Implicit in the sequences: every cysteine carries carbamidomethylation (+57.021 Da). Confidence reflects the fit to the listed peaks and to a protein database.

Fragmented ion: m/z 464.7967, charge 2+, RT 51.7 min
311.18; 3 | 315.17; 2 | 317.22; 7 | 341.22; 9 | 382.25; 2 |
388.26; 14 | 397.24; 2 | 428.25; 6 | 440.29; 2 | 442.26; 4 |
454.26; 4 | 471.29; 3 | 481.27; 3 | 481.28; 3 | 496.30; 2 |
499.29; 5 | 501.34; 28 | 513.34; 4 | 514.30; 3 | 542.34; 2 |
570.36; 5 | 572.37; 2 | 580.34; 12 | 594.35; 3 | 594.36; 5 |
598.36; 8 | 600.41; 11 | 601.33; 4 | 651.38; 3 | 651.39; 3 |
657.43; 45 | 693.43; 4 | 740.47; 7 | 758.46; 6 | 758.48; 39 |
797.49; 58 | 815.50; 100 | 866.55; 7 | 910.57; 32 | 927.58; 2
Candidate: IGTGVLAVAK (prob. 99%)
Formula: C42H77N11O12
Precursor mass error: +3.8 ppm
Share of listed intensity explained: 73%
Backbone bonds with an ion: 7 of 9
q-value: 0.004
Protein match: Uncharacterized protein (A0A6M4B9K2)
Measured neutral mass: 927.579 Da
Fragment ions:
- b4-H2O, 311.18
- int(GTGV), 315.17
- y3, 317.22
- int(GVLA), 341.22
- y4, 388.26
- b5, 428.25
- y5, 501.34
- b7-H2O, 594.36
- y6, 600.41
- y7, 657.43
- b8-H2O, 693.43
- y8-H2O, 740.47
- y8, 758.48
- y9-H2O, 797.49
- y9, 815.50

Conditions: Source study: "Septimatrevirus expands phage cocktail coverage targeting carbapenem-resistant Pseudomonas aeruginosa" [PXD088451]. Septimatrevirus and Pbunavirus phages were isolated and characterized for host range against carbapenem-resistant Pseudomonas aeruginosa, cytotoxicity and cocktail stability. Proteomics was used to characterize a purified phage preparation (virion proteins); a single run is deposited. The digest was prepared with trypsin. These spectra were measured on timsTOF HT.